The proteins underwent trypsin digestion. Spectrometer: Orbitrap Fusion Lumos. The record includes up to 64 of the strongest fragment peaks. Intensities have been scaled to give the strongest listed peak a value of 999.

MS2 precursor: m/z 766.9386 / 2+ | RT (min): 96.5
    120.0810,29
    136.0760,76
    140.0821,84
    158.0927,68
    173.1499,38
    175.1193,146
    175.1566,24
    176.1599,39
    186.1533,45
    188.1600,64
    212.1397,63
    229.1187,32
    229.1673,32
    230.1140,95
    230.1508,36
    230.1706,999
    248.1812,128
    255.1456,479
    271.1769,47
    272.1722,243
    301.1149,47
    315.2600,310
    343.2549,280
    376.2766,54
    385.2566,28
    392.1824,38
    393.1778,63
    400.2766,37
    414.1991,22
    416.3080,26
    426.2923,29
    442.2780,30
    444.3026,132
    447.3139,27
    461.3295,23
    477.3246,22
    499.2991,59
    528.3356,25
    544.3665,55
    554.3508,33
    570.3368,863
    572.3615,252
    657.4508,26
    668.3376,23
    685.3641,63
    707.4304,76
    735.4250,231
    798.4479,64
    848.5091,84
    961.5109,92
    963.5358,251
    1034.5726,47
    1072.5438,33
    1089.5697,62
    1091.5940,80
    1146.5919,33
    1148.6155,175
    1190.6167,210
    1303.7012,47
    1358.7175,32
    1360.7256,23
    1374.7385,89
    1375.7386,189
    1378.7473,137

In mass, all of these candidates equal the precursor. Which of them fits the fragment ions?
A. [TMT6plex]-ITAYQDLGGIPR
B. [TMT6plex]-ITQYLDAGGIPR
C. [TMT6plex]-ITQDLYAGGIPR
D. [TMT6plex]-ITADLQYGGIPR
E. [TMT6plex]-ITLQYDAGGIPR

B; [TMT6plex]-ITQYLDAGGIPR. Matched ions (b and y): 12 for A, 20 for B, 16 for C, 12 for D and 16 for E.

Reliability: 0.99
Assignments: 136.08 = Y immonium | 158.09 = y(1)-17 | 175.12 = y(1) | 229.12 = internal-LD | 230.11 = internal-TQ | 230.17 = tag ion | 255.15 = y(2)-17 | 272.17 = y(2) | 301.11 = internal-DAGG | 315.26 = a(1) | 343.25 = b(1) | 385.26 = y(3) | 392.18 = internal-YLD | 393.18 = internal-TQY | 416.31 = a(2) | 426.29 = b(2)-18 | 442.28 = y(4) | 444.30 = b(2) | 499.30 = y(5) | 544.37 = a(3) | 554.35 = b(3)-18 | 570.34 = y(6) | 572.36 = b(3) | 668.34 = y(7)-17 | 685.36 = y(7) | 707.43 = a(4) | 735.43 = b(4) | 798.45 = y(8) | 848.51 = b(5) | 961.51 = y(9) | 963.54 = b(6) | 1034.57 = b(7) | 1072.54 = y(10)-17 | 1089.57 = y(10) | 1091.59 = b(8) | 1148.62 = b(9) | 1190.62 = y(11)